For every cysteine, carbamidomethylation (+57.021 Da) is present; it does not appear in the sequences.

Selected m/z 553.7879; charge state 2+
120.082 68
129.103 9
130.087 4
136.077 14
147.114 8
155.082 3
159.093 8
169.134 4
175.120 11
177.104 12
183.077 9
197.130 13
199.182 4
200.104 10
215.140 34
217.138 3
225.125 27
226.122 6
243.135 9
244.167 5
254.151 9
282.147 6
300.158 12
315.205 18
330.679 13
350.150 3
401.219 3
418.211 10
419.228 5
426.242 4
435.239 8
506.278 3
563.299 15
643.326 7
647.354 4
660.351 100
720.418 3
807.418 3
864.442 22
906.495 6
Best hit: ELGFPGAPYR - near certain
PTMs: none
Formula: C52H75N13O14
Explained intensity: 71%
Stretches of unproven order: E1-L2, P8-Y9
Peak assignments: 175.120 [y1]; 435.239 [y3]; 506.278 [y4]; 563.299 [y5]; 660.351 [y6]; 330.679 [y6(2+)]; 807.418 [y7]; 864.442 [y8]; 243.135 [b2]; 300.158 [b3]; 418.211 [y3-17]; 643.326 [y6-17]; 225.125 [b2-18]; 215.140 [a2]; 155.082 [int. PG]; 226.122 [int. PGA]; 120.082 [imm. F]; 136.077 [imm. Y]

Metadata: Species of origin: Bombyx mori. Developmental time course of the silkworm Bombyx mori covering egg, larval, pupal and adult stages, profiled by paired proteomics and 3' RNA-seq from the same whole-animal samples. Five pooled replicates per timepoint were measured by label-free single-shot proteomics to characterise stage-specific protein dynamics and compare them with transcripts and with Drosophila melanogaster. The sample: material: whole animal; time: egg, freshly laid (white); stage: egg. The proteins underwent trypsin digestion. Acquisition details: instrument Orbitrap Exploris 480, fragmentation HCD.